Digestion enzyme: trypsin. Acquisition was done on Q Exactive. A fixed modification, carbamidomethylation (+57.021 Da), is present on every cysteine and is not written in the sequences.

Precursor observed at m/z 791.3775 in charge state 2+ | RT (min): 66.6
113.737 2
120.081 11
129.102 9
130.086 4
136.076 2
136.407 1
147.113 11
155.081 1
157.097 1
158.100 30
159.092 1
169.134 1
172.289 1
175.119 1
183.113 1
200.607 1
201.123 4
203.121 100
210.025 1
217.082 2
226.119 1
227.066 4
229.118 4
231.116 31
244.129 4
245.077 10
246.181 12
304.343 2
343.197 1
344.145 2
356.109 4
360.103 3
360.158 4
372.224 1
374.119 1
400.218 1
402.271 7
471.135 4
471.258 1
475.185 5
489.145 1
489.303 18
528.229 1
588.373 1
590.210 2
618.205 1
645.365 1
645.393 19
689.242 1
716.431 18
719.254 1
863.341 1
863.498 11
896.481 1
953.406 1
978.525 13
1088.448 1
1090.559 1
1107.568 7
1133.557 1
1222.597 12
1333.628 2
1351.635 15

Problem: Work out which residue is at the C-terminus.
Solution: Residue: lysine (K).

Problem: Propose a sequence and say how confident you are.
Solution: MVEDEDFAGVSGVVK 0.99

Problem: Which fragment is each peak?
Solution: 147.113 = y1+ | 246.181 = y2+ | 402.271 = y4+ | 489.303 = y5+ | 588.373 = y6+ | 645.393 = y7+ | 716.431 = y8+ | 863.498 = y9+ | 978.525 = y10+ | 1107.568 = y11+ | 1222.597 = y12+ | 1351.635 = y13+ | 231.116 = b2+ | 360.158 = b3+ | 475.185 = b4+ | 719.254 = b6+ | 129.102 = y1-H2O+ | 130.086 = y1-NH3+ | 1333.628 = y13-H2O+ | 203.121 = a2+ | 157.097 = internal GV | 201.123 = internal VE-CO | 217.082 = internal ED-CO | 226.119 = internal GVS-H2O | 227.066 = internal ED-H2O | 229.118 = internal VE | 244.129 = internal GVS | 245.077 = internal ED | 343.197 = internal VSGV | 344.145 = internal VED | 356.109 = internal EDE-H2O | 360.103 = internal DED | 374.119 = internal EDE | 489.145 = internal EDED | 120.081 = imm(F)

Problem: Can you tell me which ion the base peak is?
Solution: The identity of the m/z 203.121 peak is a2+: the first 2 residues (MV), charge 1+, minus CO.